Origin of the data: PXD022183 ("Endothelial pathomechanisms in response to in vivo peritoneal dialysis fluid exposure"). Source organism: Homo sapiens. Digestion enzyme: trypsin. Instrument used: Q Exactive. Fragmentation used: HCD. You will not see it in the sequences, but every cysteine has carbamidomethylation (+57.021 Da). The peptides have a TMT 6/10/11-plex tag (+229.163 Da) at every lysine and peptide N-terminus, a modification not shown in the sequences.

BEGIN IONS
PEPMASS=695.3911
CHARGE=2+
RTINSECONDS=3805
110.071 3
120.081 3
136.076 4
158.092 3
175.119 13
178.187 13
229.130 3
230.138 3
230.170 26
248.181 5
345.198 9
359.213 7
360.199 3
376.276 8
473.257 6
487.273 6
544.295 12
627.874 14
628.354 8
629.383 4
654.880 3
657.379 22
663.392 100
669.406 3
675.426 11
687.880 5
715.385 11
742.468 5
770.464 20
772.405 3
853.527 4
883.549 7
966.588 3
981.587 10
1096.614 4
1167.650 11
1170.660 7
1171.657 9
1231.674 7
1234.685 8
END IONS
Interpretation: DQALILM[Oxidation]NAR [confident]
Calculated monoisotopic mass: 1388.7649 Da
Cleavages seen: 8 of 9
Protein match: Utrophin (UTRN, P46939)
Protein positions: 1709-1718
Order not shown by the fragments: N8-A9
Identified fragments: 158.092 -> y1-NH3 | 175.119 -> y1 | 229.130 -> y2-NH3 | 230.170 -> tag ion | 345.198 -> b1 | 360.199 -> y3 | 473.257 -> b2 | 544.295 -> b3 | 629.383 -> a4 | 657.379 -> b4 | 663.392 -> parent-CH4SO 2+ | 669.406 -> y6-CH4SO | 742.468 -> a5 | 770.464 -> b5 | 853.527 -> y8-CH4SO | 883.549 -> b6 | 966.588 -> b7-CH4SO | 981.587 -> y9-CH4SO